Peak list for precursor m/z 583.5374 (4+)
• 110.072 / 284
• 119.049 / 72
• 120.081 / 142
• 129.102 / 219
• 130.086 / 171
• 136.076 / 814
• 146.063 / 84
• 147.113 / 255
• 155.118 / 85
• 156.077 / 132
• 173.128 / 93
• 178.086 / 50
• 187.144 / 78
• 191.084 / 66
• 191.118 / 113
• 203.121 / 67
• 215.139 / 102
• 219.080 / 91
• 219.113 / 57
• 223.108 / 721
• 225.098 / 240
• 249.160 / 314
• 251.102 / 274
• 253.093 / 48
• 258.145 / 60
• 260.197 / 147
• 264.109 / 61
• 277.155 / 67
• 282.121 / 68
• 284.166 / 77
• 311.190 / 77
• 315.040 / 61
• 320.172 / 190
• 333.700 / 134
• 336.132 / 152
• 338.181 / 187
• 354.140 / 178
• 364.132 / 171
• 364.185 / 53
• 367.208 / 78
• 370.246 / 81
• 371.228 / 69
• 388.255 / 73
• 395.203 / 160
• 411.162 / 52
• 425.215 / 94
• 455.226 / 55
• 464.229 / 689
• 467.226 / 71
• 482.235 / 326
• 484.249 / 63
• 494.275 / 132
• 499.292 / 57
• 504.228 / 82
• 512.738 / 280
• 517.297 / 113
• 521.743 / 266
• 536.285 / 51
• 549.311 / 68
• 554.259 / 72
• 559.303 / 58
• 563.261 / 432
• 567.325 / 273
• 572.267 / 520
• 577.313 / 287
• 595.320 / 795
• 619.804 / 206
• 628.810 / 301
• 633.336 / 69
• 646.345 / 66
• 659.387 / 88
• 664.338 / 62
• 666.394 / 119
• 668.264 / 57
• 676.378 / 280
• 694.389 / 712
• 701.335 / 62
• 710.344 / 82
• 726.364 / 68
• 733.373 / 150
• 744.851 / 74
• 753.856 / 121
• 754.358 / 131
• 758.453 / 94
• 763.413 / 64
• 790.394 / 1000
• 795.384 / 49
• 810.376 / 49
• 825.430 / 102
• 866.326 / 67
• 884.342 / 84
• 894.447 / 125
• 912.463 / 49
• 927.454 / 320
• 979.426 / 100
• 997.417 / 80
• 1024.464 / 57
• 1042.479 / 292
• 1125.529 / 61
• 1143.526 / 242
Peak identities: 147.113 (y1 +K); 260.197 (y2 +I); 388.255 (y3 +Q); 517.297 (y4 +E); 646.345 (y5 +E); 733.373 (y6 +S); 790.394 (y7 +G); 927.454 (y8 +H); 464.229 (y8^2+); 1042.479 (y9 +N[Deamidated]); 521.743 (y9^2+); 1143.526 (y10 +T); 572.267 (y10^2+); 628.810 (y11^2+ +I); 710.344 (y12^2+ +Y); 753.856 (y13^2+ +S); 338.181 (b3 +SIH); 425.215 (b4 +S); 482.235 (b5 +G); 595.320 (b6 +I); 694.389 (b7 +V); 825.430 (b8 +M); 912.463 (b9 +S); 129.102 (y1-H2O); 130.086 (y1-NH3); 370.246 (y3-H2O); 371.228 (y3-NH3); 499.292 (y4-H2O); 455.226 (y8-H2O^2+); 1024.464 (y9-H2O); 512.738 (y9-H2O^2+); 563.261 (y10-H2O^2+); 619.804 (y11-H2O^2+); 701.335 (y12-H2O^2+); 744.851 (y13-H2O^2+); 810.376 (y14-H2O^2+); 320.172 (b3-H2O); 577.313 (b6-H2O); 676.378 (b7-H2O); 894.447 (b9-H2O); 173.128 (a2); 567.325 (a6); 666.394 (a7); 187.144 (int. IT-CO); 191.084 (int. MS-CO); 215.139 (int. IT); 219.080 (int. MS); 223.108 (int. SY-CO); 225.098 (int. HS); 249.160 (int. YI-CO); 251.102 (int. SY); 253.093 (int. N[Deamidated]H); 258.145 (int. SGI); 264.109 (int. HSG-H2O); 277.155 (int. YI); 282.121 (int. HSG); 336.132 (int. TN[Deamidated]H-H2O); 354.140 (int. TN[Deamidated]H); 364.185 (int. SYI); 395.203 (int. IHSG); 411.162 (int. TN[Deamidated]HG); 467.226 (int. ITN[Deamidated]H); 110.072 (immonium H); 136.076 (immonium Y); 754.358 (y13^2+ isotope)
ID: SIHSGIVMSYITN[Deamidated]HGSEEQIK
Confidence: very strong, 99%
Theoretical neutral mass: 2330.1213 Da
Bond coverage: 18 of 20
Source protein: Long-chain specific acyl-CoA dehydrogenase, mitochondrial (ACADL, P28330)
Protein's organism: Homo sapiens
Neutral mass: 2330.120 Da
Residues whose order the peaks leave open: S1-H3

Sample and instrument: This one is from Homo sapiens. The technique used to fragment the peptides was HCD.